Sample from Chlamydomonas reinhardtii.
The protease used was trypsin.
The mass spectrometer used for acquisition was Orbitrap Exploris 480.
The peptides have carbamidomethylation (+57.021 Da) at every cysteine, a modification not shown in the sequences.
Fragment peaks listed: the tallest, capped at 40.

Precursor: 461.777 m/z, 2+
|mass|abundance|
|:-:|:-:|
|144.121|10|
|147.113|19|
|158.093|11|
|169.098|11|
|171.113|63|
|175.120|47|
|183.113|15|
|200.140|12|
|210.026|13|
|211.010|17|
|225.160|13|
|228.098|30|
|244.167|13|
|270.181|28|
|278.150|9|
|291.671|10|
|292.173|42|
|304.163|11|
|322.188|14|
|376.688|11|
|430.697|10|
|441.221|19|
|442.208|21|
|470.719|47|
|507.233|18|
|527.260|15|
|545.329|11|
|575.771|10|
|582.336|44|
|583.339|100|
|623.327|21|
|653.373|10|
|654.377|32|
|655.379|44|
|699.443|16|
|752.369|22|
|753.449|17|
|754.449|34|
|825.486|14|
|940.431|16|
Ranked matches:
1. VAVAPAAPAR - good
Mods: none; Formula: C41H71N13O11; Calculated mass: 921.5396 Da; Explained intensity: 23%; Source protein: Plastid lipid-associated protein/fibrillin conserved domain-containing protein (CHLRE_07g325736v5, A0A2K3DJF7); Protein positions: 340-349; Species: Chlamydomonas reinhardtii; Residues whose order the peaks leave open: V1-A2, P5-A9
Fragment matches:
y1-NH3 158.093
b2 171.113
y1 175.120
b3 270.181
y6++ 291.671
y6 582.336
y7 653.373